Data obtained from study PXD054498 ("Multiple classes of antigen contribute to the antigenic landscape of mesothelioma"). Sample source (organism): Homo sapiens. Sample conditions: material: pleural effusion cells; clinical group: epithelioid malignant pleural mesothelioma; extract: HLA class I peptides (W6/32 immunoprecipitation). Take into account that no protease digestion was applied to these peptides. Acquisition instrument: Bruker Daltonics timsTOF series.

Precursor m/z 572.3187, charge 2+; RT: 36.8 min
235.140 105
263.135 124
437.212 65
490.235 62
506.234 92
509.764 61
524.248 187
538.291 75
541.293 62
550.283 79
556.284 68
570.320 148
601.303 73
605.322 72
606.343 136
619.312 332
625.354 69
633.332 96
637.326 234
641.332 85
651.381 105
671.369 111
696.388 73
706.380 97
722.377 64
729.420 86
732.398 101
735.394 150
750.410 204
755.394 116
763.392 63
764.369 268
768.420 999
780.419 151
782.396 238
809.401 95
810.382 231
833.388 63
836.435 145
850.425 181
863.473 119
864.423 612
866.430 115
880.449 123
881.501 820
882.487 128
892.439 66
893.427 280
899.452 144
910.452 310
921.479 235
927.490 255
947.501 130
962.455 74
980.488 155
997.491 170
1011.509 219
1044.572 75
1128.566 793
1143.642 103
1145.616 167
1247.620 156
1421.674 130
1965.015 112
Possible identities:
- VYLPTHTSLL, near certain
Monoisotopic mass: 1142.6336 Da | Explained intensity: 29% | Cleavages seen: 6 of 9 | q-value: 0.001 | From protein: E3 ubiquitin-protein ligase MYLIP (MYLIP, Q8WY64) | Residues: 431-440 | Observed mass: 1142.623 Da
Annotation:
* 235.140 = a2
* 263.135 = b2
* 437.212 = internal PTHT
* 524.248 = internal PTHTS
* 570.320 = y5
* 637.326 = internal PTHTSL
* 671.369 = y6
* 750.410 = y7-H2O
* 768.420 = y7
* 881.501 = y8
* 899.452 = b8
* 1044.572 = y9
* 1143.642 = precursor
Looks chimeric with: SEFELLRSY (2+), giving y4 538.291, y5 651.381, y6 780.419, y7 927.490